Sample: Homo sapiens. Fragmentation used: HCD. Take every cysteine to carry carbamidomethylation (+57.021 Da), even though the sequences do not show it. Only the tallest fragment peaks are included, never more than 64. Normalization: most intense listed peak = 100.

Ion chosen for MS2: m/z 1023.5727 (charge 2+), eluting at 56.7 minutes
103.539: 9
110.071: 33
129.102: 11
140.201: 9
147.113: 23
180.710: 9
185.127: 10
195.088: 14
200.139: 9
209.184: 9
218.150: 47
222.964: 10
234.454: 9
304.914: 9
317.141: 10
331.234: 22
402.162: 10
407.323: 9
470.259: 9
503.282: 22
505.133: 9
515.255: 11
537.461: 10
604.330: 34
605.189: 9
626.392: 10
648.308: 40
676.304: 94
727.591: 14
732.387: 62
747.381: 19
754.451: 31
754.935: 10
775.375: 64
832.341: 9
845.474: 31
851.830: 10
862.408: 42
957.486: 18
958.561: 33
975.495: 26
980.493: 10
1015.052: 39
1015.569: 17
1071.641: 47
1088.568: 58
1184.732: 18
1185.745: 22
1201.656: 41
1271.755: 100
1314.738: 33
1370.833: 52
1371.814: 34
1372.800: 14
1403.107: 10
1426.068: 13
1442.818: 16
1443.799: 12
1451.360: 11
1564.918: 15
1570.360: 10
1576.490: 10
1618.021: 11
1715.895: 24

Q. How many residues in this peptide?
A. The peptide is 20 residues long.

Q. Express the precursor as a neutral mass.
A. That works out to 2045.131 Da: (m/z − 1.00728) × 2.

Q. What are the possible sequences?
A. (pyro)-QELQGHVSIILLGATGDLAK (fairly confident)

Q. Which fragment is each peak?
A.
1271.755,y13
676.304,b6
775.375,b7
732.387,y8
1088.568,b10
1370.833,y14
218.150,y2
1071.641,y11
862.408,b8
1201.656,b11
648.308,a6
1015.052,p-NH3(2+)
604.330,y6
958.561,y10
110.071,immonium H
1314.738,b12
845.474,y9
754.451,y15(2+)
975.495,b9
1715.895,b17
147.113,y1
503.282,y5
331.234,y3
1185.745,y12 13C
747.381,a7
1184.732,y12
957.486,b9-H2O
1442.818,b14
1564.918,y16
195.088,internal GH
129.102,y1-H2O
185.127,internal LA
200.139,y2-H2O

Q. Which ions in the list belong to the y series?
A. y1, y2, y3, y5, y6, y8, y9, y10, y11, y12, y13, y14, y15 and y16.

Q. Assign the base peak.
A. At m/z 1271.755 the ion is y13, which denotes the last 13 residues (SIILLGATGDLAK), charge 1+.

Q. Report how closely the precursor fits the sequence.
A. m/z (calc) = 1023.5651; error = +7.4 ppm.